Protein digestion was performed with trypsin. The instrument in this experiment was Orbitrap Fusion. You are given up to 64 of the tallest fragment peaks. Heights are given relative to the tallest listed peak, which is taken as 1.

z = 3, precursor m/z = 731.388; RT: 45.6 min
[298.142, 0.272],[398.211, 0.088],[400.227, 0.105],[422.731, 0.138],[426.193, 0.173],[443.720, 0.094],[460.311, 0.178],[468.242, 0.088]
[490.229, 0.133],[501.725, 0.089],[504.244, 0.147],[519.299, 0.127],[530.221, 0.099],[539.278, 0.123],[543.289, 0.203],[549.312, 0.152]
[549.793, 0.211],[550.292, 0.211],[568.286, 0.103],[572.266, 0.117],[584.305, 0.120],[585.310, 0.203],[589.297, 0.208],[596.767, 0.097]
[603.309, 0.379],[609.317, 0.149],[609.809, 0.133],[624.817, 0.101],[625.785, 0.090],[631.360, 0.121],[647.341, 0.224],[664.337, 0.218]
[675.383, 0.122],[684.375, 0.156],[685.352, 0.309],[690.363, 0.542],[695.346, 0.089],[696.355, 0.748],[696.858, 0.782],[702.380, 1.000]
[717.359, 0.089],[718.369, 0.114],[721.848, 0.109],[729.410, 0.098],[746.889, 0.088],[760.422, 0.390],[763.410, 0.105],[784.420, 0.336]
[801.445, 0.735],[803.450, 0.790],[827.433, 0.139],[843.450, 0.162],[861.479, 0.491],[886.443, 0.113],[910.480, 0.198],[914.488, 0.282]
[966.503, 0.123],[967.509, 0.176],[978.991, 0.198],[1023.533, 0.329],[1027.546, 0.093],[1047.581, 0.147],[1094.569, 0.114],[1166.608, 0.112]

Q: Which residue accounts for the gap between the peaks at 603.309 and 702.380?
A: The distance between the peaks is 99.071, which fits the residue mass of valine (V), 99.068.

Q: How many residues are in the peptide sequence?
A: Length: 20 residues.

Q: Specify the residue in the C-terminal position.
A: That is lysine (K).

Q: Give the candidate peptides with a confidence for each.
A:
1. VLFNEVVPEAAGYIN(deam)DVLTK | 0.95

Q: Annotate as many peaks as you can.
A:
460.311  y4
690.363  y6
803.450  y7
966.503  y8
1023.533  y9
1094.569  y10
696.355  y13(2+)
603.309  b5
702.380  b6
801.445  b7
1027.546  b9
539.278  y10-NH3(2+)
585.310  b5-H2O
684.375  b6-H2O
685.352  b6-NH3
784.420  b7-NH3
426.193  internal-PEAAG
490.229  internal-FNEV
504.244  internal-LFNE
696.858  y13(2+)+i

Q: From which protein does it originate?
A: DNA-directed RNA polymerase subunit beta' (rpoC, A0A444W0W1, Flavobacterium anhuiense), residues 620 to 639.